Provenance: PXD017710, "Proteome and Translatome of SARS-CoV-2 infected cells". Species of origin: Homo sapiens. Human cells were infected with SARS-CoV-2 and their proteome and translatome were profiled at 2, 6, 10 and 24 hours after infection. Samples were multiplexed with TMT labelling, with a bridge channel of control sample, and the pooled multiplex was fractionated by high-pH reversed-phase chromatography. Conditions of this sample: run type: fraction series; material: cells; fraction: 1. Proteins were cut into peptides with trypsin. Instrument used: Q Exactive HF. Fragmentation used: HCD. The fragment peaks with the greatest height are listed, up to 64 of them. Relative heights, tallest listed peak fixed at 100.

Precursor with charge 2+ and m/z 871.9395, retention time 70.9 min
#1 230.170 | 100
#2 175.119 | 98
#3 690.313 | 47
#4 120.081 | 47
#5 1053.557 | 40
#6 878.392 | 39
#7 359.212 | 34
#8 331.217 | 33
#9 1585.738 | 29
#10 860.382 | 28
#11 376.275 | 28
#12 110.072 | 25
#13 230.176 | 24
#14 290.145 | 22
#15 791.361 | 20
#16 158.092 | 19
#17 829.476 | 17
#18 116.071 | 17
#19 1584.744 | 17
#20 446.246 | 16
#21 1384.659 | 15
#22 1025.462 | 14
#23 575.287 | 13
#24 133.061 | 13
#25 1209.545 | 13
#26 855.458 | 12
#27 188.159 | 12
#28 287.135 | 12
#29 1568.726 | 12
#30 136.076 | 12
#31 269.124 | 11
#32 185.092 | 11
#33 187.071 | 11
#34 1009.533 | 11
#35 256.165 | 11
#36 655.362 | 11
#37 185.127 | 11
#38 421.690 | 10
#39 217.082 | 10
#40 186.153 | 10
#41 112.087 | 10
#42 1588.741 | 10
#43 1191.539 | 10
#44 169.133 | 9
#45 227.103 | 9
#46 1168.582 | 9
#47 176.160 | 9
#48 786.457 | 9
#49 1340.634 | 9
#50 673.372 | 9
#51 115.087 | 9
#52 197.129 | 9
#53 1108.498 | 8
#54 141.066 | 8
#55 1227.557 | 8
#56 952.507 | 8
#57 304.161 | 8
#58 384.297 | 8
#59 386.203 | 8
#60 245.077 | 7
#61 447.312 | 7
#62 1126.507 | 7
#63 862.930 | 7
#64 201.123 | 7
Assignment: (tmt)-ESQ(deam)DTSFTTLVER [secure, 99%]
PTMs: a TMT 6/10/11-plex tag on the N-terminus and deamidation on Q3; Chemical formula: C71[13C]4H120N17[15N]O29; Monoisotopic mass: 1741.8573 Da; Precursor error: +4.1 ppm; Share of listed intensity explained: 60%; Bonds covered: 12 of 12; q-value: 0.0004; Protein's organism: Homo sapiens; Measured neutral mass: 1741.864 Da; Residues the ladder does not order: none
Ion assignments:
- immonium R-NH3, 112.087
- immonium F, 120.081
- y1-NH3+, 158.092
- y1+, 175.119
- internal-SQ(deam), 217.082
- whole tag, 230.170
- internal-Q(deam)D, 245.077
- y2-NH3+, 287.135
- y2+, 304.161
- a1+, 331.217
- b1+, 359.212
- y3-NH3+, 386.203
- b2+, 446.246
- b3+, 575.287
- b4+, 690.313
- b5+, 791.361
- b6-H2O+, 860.382
- parent-H2O++, 862.930
- b6+, 878.392
- y8+, 952.507
- b7+, 1025.462
- y9+, 1053.557
- b8-H2O+, 1108.498
- b8+, 1126.507
- y10+, 1168.582
- b9-H2O+, 1209.545
- b9+, 1227.557
- b10+, 1340.634
- y12+, 1384.659